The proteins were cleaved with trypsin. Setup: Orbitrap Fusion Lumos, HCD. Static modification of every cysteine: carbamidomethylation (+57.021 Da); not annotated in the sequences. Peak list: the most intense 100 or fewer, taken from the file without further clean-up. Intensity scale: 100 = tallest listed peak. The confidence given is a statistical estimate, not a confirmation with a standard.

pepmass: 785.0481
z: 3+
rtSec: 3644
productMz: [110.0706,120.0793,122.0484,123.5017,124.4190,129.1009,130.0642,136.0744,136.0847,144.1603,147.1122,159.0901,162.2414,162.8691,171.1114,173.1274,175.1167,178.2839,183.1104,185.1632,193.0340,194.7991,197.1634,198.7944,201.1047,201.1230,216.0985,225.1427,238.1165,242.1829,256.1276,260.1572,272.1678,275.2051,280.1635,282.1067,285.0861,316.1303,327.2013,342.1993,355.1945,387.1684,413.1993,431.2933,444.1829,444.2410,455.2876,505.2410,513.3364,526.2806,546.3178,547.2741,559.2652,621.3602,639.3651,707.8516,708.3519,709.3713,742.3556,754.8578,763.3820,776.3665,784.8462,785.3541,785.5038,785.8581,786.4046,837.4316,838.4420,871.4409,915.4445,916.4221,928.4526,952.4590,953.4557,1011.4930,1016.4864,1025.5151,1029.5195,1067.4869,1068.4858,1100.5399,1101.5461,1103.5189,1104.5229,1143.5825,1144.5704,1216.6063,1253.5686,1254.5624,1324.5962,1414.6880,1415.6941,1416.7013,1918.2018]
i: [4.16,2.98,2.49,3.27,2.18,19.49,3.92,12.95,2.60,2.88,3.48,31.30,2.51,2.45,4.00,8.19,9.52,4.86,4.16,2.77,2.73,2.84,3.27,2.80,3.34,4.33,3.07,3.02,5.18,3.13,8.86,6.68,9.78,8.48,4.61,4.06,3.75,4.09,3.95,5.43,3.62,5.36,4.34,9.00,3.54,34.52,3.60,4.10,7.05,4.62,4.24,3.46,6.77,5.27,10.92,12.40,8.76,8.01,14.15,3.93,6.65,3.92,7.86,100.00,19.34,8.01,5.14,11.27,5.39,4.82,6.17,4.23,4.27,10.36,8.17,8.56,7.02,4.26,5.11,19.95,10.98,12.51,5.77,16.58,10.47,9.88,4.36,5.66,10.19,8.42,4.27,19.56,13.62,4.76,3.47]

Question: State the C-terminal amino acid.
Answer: That is lysine (K).

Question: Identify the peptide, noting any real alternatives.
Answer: KLSAIGGDEGTAWDDGAYDGVKK
ID confidence: very high, 99%

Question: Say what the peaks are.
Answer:
129.1009	y(1)-H2O
136.0744	immonium Y
147.1122	y(1)
159.0901	immonium W
242.1829	b(2)
275.2051	y(2)
355.1945	y(6)++
431.2933	y(4)
513.3364	b(5)
546.3178	y(5)
709.3713	y(6)
763.3820	y(7)-NH3
837.4316	y(8)
838.4420	y(8) iso1
871.4409	b(9)
928.4526	b(10)
952.4590	y(9)
953.4557	y(9) iso1
1011.4930	b(11)-H2O
1029.5195	b(11)
1067.4869	y(10)
1068.4858	y(10) iso1
1100.5399	b(12)
1101.5461	b(12) iso1
1253.5686	y(11)
1254.5624	y(11) iso1
1324.5962	y(12)

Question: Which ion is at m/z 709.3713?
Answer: The ion at m/z 709.3713 is y(6), corresponding to the last 6 residues (YDGVKK), charge 1+.

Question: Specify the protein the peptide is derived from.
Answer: Jacalin-related lectin 33 (JAL33, O04311), residues 156 to 178; it is shared, with other genes numbering 4.

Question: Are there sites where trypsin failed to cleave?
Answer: 2, located after K1 and K22.